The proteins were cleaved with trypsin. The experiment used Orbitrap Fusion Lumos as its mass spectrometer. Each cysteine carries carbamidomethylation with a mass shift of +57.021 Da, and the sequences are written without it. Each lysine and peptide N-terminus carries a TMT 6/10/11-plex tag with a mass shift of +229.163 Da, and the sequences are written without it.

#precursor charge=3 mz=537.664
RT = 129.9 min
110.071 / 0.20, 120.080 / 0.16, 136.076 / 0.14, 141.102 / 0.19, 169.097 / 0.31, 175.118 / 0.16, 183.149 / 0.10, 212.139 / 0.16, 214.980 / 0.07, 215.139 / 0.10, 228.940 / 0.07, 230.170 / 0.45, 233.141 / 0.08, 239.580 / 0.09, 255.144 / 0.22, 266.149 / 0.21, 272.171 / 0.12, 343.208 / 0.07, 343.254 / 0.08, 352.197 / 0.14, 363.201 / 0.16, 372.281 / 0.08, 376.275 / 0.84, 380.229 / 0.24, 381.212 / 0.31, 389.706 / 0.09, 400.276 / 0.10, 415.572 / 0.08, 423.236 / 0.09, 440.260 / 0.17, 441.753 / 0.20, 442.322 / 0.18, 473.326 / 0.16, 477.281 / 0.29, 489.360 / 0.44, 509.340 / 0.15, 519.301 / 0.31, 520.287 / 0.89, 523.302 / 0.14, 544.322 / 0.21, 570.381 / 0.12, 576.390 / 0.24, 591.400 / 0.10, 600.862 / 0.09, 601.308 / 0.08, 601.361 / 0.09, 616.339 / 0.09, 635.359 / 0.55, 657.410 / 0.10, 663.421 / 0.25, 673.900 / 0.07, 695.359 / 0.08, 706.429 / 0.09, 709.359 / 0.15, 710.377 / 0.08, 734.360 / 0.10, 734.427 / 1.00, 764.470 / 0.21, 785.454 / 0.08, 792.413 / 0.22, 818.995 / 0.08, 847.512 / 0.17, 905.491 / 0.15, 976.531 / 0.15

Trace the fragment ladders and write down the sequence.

With m/z 537.664 and charge 3+, the precursor has a neutral mass of 1609.970 Da.

y series from the C-terminal end, starting value H2O + H+ (19.018):
y1 376.275: +357.257 = K(+229.16)
y2 489.360: +113.085 = L/I
y3 576.390: +87.030 = S
y4 663.421: +87.031 = S
y5 764.470: +101.049 = T
Step from the last y ion to MH+: 846.51 = an unassigned stretch

Start at 1.007 (a proton) and follow the b series from the N-terminus:
b(n) 635.359: +634.352 = an unassigned stretch
b(n) 734.427: +99.068 = V
b(n) 847.512: +113.085 = L/I

Partial sequence: [gap 634.352]VLTSSLK. L = Leu or Ile.

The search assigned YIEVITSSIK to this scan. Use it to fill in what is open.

- [TMT6plex]-YIE: calculated 634.353, observed 634.352
Total: 1609.970 Da calculated, 1609.970 Da from the precursor.

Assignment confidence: 0.98
Fragment assignments: Imm-Y at 136.076, tag ion at 230.170, y1 at 376.275, y2 at 489.360, y3 at 576.390, y9-NH3 2+ at 601.361, b3 at 635.359, y4 at 663.421, a4 at 706.429, b4 at 734.427, y5 at 764.470, b5 at 847.512